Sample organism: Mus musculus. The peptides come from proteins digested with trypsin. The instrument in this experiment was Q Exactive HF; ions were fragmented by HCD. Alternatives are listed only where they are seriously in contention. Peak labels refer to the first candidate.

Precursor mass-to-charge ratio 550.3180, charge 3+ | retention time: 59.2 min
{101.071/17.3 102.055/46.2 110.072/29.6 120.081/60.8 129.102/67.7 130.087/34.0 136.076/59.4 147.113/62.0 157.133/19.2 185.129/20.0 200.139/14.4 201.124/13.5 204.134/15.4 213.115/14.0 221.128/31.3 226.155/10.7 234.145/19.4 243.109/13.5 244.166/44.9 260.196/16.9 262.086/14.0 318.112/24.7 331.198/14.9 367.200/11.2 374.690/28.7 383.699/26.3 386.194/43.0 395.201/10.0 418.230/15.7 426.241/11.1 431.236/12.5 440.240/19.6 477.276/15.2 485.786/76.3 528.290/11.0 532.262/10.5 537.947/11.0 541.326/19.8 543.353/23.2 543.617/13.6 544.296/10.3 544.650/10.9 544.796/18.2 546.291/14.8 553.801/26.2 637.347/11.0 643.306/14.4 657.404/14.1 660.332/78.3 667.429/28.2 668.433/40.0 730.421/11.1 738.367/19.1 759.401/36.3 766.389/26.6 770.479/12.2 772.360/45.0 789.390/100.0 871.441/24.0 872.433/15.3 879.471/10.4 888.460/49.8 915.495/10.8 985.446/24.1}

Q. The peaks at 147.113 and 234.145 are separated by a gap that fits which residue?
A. Here the gap is 87.032, a match for serine (S) with its residue mass of 87.032.

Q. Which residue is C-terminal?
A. K, that is, lysine.

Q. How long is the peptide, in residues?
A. Peptide length = 14 residues.

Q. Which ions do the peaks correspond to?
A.
102.055: a1+
110.072: imm H
129.102: y1-H2O+
130.087: y1-NH3+
147.113: y1+
234.145: y2+
374.690: b6-H2O++
383.699: b6++
431.236: b7-H2O++
440.240: b7++
543.353: y5+
544.650: precursor-NH3+++
544.796: b9-H2O++
553.801: b9++
637.347: b5+
657.404: y6+
766.389: b6+
770.479: y7+
879.471: b7+

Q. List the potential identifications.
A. ETLRHEILNPLVSK, probability 0.99